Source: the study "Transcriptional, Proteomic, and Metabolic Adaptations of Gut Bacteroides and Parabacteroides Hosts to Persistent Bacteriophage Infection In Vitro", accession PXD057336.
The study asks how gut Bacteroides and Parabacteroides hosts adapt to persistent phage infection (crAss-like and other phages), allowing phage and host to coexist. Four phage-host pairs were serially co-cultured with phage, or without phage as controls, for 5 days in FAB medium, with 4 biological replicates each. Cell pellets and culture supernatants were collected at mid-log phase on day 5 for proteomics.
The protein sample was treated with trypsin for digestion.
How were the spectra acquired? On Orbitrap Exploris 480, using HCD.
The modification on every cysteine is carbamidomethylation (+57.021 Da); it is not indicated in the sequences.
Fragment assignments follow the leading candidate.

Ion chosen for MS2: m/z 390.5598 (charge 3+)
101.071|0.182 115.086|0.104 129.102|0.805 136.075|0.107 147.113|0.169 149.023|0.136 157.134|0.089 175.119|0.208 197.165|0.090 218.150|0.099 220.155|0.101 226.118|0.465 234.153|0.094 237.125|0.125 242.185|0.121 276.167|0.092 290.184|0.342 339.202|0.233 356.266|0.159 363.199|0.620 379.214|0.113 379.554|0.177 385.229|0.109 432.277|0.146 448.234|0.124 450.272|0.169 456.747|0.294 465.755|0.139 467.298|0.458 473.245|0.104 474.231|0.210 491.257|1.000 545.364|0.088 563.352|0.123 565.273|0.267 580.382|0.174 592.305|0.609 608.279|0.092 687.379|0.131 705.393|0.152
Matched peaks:
mz,ion
101.071,a1
129.102,y1-H2O
147.113,y1
218.150,y2
385.229,a3
432.277,y4
545.364,y5
608.279,b5-NH3
Call: QRQPDITLAK
ID confidence: 90%
Other contenders: none found
Calculated mass: 1168.6564 Da
Cleavages seen: 4 of 9
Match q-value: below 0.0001
Order not fixed by the main ion series: Q1-D5, T7-L8
Looks chimeric with: KLPQLTQSTR, 3+, precursor 391.23. Ions: y1 175.119, b2 242.185, y2 276.167, y3 363.199, b4 467.298, y4 491.257, b5 580.382, y5 592.305, y6 705.393